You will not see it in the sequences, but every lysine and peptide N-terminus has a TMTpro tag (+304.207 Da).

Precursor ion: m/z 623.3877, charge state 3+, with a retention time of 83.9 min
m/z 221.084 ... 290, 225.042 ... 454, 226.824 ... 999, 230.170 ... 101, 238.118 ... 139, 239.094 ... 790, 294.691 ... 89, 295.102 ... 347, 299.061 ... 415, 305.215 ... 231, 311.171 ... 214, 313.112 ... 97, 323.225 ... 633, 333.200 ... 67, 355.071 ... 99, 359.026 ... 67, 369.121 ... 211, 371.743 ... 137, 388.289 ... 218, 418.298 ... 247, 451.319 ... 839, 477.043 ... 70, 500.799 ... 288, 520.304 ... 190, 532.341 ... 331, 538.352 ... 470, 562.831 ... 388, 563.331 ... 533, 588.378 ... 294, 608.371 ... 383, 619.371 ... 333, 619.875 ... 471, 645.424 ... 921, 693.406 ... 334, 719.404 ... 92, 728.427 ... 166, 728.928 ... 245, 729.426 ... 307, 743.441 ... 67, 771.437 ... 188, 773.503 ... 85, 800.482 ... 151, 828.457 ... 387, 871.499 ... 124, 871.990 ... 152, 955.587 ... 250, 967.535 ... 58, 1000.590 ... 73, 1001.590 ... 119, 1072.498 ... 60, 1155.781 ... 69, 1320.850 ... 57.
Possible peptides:
* LNIPVNIYVSK (99%)
Theoretical neutral mass: 1867.1428 Da | Precursor mass error: -0.8 ppm | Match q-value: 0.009 | Precursor neutral mass: 1867.141 Da | Residues the ladder does not order: P4-N6, Y8-V9
Peak annotations:
645.424 → b3
451.319 → y1
538.352 → y2
532.341 → b2
955.587 → b6
418.298 → b1
305.215 → intact tag
311.171 → int. PVN
800.482 → y4

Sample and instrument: Sample organism: Bdellovibrio bacteriovorus HD100. Experimental condition: strain: HD100 and K-12 MG1655; material: cell pellet; genotype: wild type; medium: Ca/HEPES buffer. Protein digestion was performed with trypsin. The data come from Orbitrap Fusion Lumos.